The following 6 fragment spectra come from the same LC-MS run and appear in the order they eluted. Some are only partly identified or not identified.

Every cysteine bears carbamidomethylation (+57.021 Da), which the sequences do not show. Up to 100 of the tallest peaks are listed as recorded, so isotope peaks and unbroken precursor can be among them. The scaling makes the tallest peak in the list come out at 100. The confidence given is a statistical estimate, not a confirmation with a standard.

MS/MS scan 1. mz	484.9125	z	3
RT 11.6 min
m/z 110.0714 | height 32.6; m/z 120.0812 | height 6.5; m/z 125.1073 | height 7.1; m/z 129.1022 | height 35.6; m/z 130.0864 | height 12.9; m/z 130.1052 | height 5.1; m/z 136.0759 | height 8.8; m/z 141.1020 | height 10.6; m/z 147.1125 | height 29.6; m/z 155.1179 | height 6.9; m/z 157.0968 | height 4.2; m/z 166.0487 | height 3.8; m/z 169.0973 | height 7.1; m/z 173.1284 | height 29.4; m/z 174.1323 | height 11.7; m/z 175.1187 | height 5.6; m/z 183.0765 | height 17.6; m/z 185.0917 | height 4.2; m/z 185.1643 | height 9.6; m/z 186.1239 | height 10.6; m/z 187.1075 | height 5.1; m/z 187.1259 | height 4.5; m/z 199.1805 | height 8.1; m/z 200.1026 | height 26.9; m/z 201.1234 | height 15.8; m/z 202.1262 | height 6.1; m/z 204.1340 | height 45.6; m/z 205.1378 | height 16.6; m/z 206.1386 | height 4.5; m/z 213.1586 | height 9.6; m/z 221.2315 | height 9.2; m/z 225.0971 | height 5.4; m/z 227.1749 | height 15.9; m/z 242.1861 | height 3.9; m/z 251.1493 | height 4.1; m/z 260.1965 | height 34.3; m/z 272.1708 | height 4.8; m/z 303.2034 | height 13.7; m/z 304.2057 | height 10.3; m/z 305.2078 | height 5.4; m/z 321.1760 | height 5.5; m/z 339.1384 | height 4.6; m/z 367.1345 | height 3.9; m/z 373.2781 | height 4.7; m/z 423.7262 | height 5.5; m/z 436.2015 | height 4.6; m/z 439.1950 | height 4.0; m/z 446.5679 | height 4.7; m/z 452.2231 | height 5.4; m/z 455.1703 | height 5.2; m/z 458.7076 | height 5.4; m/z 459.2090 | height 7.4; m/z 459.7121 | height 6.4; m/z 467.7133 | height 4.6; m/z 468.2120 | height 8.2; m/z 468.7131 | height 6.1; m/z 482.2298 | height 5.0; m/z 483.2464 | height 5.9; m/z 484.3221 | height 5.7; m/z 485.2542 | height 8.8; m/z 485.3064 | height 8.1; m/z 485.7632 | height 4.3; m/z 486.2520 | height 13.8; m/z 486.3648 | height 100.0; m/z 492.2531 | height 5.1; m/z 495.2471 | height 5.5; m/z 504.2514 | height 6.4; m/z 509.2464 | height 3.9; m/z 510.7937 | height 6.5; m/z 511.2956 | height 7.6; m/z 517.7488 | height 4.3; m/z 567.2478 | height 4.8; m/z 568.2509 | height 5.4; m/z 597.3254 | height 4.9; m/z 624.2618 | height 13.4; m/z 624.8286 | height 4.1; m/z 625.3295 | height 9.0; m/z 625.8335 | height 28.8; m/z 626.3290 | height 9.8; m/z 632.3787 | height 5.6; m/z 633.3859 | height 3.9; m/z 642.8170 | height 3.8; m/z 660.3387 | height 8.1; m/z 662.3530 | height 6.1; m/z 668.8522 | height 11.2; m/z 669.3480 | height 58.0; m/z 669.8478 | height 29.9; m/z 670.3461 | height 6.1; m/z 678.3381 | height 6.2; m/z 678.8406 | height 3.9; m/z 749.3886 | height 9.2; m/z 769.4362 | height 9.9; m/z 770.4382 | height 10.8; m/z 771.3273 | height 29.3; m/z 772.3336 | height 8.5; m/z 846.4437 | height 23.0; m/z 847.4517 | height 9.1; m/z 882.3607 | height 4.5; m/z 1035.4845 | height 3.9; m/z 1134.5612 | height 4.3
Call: PATAEHPSAGPVYR
Match probability: 0.90
Modified residues: none; Formula: C64H97N19O20; Calculated mass: 1451.7157 Da; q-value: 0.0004; Order not shown by the fragments: T3-E5, A9-Y13
Ions assigned: 110.0714 imm. H, 846.4437 y8, 141.1020 a2, 749.3886 y7, 847.4517 y8 M+1, 136.0759 imm. Y, 169.0973 b2, 678.3381 y13^2+, 662.3530 y6, 483.2464 y9-18^2+, 175.1187 y1, 423.7262 y8^2+, 492.2531 y9^2+, 678.8406 y13^2+ M+1, 642.8170 y12^2+

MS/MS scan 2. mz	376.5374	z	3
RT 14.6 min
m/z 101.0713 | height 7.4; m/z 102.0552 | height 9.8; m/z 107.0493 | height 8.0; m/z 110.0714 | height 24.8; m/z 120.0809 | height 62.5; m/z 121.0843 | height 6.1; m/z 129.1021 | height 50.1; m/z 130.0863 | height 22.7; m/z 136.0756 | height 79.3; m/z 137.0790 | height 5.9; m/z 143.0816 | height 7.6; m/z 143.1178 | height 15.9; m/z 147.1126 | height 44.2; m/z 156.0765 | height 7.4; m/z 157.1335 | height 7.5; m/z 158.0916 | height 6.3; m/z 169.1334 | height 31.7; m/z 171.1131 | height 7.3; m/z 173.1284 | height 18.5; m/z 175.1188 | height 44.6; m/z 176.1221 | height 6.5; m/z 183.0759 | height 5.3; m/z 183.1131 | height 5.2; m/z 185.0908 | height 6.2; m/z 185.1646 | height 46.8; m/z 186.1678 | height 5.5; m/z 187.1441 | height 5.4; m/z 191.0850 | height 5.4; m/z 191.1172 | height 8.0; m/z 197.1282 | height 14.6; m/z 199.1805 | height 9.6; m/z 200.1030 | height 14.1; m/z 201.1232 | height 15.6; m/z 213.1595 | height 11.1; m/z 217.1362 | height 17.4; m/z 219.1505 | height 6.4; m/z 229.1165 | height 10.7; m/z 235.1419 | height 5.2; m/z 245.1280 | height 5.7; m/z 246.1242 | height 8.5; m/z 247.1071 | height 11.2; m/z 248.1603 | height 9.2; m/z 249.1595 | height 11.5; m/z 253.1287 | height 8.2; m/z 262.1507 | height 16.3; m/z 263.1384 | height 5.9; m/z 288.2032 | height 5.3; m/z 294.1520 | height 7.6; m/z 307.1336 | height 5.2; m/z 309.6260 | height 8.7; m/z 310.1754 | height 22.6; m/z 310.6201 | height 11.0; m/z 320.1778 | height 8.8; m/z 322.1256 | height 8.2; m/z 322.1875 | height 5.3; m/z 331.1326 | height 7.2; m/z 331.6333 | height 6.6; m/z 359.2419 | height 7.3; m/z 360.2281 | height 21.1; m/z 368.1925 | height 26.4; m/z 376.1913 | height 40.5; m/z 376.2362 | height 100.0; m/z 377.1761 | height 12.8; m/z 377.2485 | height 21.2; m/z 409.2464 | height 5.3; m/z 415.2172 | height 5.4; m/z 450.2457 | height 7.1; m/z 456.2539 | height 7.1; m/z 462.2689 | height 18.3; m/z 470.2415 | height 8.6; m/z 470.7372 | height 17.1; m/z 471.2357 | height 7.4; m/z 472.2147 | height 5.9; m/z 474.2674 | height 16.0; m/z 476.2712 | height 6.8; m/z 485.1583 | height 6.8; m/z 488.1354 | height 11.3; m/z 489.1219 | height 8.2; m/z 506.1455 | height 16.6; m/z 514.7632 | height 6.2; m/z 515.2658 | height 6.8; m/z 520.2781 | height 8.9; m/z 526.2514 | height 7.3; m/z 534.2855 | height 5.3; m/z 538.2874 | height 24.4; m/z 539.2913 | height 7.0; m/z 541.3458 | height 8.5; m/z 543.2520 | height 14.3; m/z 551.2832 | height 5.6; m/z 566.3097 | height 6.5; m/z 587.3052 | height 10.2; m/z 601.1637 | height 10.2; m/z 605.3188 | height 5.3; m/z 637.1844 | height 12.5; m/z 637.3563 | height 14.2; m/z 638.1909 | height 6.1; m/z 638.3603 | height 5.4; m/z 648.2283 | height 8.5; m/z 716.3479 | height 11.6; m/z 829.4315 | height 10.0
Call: VAQLEHQFR
Match probability: 0.99
Modified residues: none; Formula: C50H78N16O14; Calculated mass: 1126.5883 Da; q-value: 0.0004; Order not shown by the fragments: none
Ions assigned: 120.0809 imm. F, 175.1188 y1, 110.0714 imm. H, 470.7372 y7-17^2+, 143.1178 a2, 716.3479 y5, 587.3052 y4, 829.4315 y6, 102.0552 imm. E, 470.2415 y7-18^2+, 101.0713 imm. Q, 471.2357 y7-17^2+ M+1, 171.1131 b2, 450.2457 y3, 515.2658 y8^2+ M+1, 176.1221 y1 M+1, 158.0916 y1-17, 514.7632 y8^2+, 121.0843 imm. F M+1, 415.2172 y6^2+, 322.1875 y2

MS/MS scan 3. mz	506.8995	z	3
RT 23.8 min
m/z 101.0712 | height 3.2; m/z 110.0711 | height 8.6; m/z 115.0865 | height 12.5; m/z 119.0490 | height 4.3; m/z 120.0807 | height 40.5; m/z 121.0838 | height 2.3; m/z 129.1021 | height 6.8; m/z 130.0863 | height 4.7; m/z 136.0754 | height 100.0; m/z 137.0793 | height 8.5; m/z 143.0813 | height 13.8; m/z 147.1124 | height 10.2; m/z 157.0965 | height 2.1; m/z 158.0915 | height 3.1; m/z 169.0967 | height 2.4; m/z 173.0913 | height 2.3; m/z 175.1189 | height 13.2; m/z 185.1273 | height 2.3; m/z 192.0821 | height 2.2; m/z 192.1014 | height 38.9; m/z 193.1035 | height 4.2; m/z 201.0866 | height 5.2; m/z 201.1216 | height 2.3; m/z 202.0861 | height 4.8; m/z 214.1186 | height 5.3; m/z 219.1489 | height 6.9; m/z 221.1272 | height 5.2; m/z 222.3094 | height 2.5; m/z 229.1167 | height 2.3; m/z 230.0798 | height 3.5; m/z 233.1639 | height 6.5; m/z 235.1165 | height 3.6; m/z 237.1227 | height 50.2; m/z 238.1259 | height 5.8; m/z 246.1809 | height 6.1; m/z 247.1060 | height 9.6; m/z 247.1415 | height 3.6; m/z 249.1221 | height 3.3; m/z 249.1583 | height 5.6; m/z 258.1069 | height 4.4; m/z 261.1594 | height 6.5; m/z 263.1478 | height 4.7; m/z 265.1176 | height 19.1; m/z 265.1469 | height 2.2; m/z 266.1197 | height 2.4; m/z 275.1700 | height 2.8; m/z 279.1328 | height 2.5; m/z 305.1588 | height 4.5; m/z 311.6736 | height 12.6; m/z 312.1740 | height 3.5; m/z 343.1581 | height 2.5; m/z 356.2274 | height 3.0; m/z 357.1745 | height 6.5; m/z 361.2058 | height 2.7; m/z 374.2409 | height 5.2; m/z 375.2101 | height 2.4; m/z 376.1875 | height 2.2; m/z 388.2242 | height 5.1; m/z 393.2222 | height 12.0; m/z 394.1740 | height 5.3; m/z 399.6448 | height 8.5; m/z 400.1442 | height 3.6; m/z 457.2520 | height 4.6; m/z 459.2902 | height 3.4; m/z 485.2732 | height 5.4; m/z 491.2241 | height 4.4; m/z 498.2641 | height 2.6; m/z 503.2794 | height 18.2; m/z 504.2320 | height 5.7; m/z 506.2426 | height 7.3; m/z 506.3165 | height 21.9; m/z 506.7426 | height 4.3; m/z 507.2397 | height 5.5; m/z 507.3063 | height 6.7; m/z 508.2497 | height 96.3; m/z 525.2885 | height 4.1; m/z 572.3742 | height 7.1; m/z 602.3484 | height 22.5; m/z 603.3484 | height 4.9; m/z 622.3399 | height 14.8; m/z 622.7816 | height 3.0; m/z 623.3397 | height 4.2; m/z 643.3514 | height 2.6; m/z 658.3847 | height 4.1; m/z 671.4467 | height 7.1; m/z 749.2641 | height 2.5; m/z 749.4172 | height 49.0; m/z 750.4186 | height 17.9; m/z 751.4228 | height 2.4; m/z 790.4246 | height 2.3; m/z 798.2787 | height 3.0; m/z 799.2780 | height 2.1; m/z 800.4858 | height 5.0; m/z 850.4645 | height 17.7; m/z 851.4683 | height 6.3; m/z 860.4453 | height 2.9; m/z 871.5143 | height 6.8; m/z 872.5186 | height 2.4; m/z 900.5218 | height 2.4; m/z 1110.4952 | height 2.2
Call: PSSHNCDVPHVNR
Match probability: 0.70
Ions assigned: 622.3399 y5, 175.1189 y1, 311.6736 y5^2+, 110.0711 imm. H, 399.6448 b7^2+, 388.2242 y3, 263.1478 y4^2+, 623.3397 y5 M+1, 525.2885 y4, 400.1442 b7^2+ M+1, 312.1740 y5^2+ M+1, 158.0915 y1-17, 798.2787 b7, 361.2058 y6^2+, 1110.4952 y9, 799.2780 b7 M+1, 157.0965 a2

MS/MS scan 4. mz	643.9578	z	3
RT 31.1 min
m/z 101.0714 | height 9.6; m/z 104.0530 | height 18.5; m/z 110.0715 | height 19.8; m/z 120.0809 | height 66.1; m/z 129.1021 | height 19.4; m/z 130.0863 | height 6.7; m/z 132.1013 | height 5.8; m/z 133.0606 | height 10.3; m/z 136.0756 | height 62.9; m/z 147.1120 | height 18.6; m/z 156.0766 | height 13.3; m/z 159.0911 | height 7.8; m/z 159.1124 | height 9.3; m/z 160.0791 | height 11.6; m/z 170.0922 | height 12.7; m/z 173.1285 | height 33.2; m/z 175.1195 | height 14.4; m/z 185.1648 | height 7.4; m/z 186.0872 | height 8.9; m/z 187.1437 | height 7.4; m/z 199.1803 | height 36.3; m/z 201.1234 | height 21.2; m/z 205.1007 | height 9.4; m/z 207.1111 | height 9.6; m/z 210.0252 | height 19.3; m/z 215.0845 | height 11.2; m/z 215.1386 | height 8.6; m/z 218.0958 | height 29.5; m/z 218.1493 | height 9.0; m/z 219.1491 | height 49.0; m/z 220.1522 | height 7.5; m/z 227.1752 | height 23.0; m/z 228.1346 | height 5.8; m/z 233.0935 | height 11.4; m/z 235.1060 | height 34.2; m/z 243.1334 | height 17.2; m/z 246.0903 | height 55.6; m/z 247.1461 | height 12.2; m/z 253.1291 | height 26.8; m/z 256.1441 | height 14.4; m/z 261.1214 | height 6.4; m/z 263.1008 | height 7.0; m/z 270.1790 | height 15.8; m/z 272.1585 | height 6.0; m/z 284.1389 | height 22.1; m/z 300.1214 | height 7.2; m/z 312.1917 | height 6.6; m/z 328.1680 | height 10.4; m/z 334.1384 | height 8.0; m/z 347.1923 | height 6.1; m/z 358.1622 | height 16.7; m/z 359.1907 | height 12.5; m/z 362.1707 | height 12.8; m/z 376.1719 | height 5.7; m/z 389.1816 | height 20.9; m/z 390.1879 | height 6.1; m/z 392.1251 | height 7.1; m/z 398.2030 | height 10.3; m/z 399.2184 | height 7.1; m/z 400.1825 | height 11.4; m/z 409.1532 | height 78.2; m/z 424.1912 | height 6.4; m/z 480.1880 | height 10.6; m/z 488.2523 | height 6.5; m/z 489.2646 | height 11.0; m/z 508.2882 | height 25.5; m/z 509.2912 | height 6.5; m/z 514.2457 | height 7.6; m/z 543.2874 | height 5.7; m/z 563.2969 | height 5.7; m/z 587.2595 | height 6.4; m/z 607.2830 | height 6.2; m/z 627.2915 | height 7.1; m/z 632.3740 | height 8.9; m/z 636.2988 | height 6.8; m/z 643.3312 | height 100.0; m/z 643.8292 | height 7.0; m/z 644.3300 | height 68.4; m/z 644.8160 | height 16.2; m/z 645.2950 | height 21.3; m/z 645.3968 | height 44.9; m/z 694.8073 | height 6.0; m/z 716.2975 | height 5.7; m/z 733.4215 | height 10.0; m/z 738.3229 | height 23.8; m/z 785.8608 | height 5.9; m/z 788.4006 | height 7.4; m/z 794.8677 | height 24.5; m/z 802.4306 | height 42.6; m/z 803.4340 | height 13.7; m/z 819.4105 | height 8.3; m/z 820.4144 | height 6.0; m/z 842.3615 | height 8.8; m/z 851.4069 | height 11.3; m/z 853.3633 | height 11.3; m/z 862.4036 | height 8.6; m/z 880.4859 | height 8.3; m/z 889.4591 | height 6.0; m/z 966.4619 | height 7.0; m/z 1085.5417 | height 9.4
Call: VFDAMNASQIHEYGNPH
Match probability: 0.98
Modified residues: none; Formula: C84H120N24O27S; Calculated mass: 1928.8475 Da; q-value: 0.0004; Order not shown by the fragments: V1-F2, A4-Q9, G14-N15
Ions assigned: 120.0809 imm. F, 136.0756 imm. Y, 219.1491 a2, 253.1291 y2, 110.0715 imm. H, 104.0530 imm. M, 156.0766 y1, 362.1707 b3, 247.1461 b2, 853.3633 y7, 101.0714 imm. Q, 842.3615 y15^2+, 334.1384 internal-FDA, 220.1522 a2 M+1, 966.4619 y8, 587.2595 y5, 424.1912 y4, 716.2975 y6

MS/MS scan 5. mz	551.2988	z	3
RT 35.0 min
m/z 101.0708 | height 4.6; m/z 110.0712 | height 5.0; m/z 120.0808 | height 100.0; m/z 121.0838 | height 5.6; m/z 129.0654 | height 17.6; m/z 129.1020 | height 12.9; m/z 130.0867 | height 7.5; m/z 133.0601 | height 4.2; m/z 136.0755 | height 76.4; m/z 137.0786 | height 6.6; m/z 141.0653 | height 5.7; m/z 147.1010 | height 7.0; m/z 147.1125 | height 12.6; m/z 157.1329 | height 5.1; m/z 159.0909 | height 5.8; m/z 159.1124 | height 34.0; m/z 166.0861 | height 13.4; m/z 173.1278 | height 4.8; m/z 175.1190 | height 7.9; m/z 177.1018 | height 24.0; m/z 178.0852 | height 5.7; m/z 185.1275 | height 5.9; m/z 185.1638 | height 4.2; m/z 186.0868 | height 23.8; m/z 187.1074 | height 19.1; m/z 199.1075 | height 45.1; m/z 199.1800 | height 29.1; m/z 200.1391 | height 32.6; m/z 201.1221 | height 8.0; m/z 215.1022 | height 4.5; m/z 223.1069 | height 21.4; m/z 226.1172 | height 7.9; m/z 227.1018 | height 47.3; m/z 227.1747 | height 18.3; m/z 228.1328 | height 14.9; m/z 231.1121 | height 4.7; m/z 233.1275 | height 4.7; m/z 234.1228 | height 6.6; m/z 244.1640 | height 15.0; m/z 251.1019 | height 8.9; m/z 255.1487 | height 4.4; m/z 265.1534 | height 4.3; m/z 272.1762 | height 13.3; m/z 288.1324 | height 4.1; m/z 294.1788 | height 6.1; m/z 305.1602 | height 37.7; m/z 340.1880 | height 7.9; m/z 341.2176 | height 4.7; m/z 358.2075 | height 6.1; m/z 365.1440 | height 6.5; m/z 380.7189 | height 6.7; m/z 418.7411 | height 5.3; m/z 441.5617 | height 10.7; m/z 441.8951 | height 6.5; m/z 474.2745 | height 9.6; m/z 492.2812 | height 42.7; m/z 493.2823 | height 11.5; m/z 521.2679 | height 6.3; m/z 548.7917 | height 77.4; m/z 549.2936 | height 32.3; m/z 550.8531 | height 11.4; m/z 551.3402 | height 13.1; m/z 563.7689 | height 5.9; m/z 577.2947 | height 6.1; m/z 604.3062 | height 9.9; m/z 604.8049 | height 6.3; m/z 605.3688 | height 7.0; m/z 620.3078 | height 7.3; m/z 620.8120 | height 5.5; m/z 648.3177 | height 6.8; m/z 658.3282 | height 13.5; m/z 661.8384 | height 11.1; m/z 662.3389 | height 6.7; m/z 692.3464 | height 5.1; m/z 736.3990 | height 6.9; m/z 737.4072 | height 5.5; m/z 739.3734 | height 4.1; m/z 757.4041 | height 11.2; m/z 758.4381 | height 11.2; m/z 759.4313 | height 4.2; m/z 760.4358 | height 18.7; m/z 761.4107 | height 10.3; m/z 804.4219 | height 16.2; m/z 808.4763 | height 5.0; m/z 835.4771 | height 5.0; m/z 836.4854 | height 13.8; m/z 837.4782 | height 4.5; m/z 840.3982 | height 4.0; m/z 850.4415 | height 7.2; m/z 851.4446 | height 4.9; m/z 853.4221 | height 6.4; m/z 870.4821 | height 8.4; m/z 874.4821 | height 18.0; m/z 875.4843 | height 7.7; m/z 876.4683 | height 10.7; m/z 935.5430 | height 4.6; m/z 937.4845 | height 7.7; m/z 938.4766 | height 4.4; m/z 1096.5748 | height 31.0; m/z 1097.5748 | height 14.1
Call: SVILLNTDAHNPMVK
Match probability: 0.85
Modified residues: none; Formula: C72H122N20O22S; Calculated mass: 1650.8763 Da; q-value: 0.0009; Order not shown by the fragments: S1-V2, N6-N11, P12-V14
Ions assigned: 159.1124 a2, 187.1074 b2, 129.1020 y1-18, 147.1125 y1, 474.2745 y4, 130.0867 y1-17, 620.3078 y11^2+, 563.7689 y10^2+, 620.8120 y11^2+ M+1, 110.0712 imm. H

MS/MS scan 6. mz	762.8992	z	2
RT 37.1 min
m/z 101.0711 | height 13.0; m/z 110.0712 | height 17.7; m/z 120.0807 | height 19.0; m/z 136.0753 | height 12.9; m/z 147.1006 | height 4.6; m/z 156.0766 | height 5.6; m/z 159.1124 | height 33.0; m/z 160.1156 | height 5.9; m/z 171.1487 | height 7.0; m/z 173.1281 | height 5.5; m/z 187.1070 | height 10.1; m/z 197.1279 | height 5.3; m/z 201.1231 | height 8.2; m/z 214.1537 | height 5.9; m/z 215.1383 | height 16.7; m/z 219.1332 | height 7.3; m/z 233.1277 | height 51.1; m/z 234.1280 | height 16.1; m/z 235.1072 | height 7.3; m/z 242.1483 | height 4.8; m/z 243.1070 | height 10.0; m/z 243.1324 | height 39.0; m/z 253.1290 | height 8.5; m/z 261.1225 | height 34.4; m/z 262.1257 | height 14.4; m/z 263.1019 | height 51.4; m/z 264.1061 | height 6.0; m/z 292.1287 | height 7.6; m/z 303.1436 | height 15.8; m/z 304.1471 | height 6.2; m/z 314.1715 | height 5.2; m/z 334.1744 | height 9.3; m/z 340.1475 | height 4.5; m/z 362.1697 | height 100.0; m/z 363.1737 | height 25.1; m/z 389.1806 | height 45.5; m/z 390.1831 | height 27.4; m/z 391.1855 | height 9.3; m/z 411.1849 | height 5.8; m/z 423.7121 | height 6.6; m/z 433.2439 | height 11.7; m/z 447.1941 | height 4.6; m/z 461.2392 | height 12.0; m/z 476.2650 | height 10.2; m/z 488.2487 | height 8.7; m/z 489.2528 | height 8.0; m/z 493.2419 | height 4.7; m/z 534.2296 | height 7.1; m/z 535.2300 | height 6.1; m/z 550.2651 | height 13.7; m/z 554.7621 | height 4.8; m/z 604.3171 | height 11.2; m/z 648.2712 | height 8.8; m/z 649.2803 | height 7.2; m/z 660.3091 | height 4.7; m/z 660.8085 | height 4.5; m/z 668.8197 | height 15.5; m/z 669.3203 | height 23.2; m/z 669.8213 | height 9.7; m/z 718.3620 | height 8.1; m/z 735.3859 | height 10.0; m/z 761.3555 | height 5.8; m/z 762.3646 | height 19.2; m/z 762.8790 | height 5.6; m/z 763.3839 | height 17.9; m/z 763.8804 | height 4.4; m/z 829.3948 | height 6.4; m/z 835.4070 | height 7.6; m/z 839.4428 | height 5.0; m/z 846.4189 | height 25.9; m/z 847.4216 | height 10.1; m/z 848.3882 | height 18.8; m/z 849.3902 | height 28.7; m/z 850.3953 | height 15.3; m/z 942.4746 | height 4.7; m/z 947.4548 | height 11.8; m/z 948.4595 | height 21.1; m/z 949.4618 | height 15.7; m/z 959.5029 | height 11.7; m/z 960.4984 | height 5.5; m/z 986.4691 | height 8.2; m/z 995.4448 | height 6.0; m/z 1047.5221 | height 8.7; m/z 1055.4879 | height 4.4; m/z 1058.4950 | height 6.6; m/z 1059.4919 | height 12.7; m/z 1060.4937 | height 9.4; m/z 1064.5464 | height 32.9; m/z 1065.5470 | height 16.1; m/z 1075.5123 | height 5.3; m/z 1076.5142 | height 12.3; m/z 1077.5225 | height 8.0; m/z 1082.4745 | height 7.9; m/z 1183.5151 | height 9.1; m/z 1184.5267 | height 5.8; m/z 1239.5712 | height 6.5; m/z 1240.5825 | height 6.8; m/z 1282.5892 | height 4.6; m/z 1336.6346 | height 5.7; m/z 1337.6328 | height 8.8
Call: FDVVPQHIQNQLS
Match probability: 0.90
Modified residues: none; Formula: C68H105N19O21; Calculated mass: 1523.7732 Da; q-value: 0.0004; Order not shown by the fragments: F1-D2, P5-Q6, H7-Q9, N10-Q11, L12-S13
Ions assigned: 362.1697 b3, 263.1019 b2, 1064.5464 b9, 363.1737 internal-PQH, 669.3203 b6-17, 120.0807 imm. F, 110.0712 imm. H, 1065.5470 b9 M+1, 101.0711 imm. Q, 461.2392 b4, 433.2439 a4, 604.3171 internal-PQHIQ, 334.1744 a3, 1047.5221 b9-17, 201.1231 y2-18, 718.3620 internal-PQHIQN, 235.1072 a2, 219.1332 y2, 264.1061 b2 M+1, 314.1715 internal-DVV, 839.4428 y7

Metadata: The sample originates from Arabidopsis thaliana. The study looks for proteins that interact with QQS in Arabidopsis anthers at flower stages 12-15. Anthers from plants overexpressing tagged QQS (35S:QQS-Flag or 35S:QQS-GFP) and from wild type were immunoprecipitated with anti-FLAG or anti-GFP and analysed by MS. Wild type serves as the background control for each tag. The sample: material: anthers; time: flower stage 12-15; genotype: QQS overexpression (35S:QQS-GFP); extract: anti-GFP immunoprecipitation. Digestion was done with trypsin. Fragmentation: HCD; instrument: LTQ.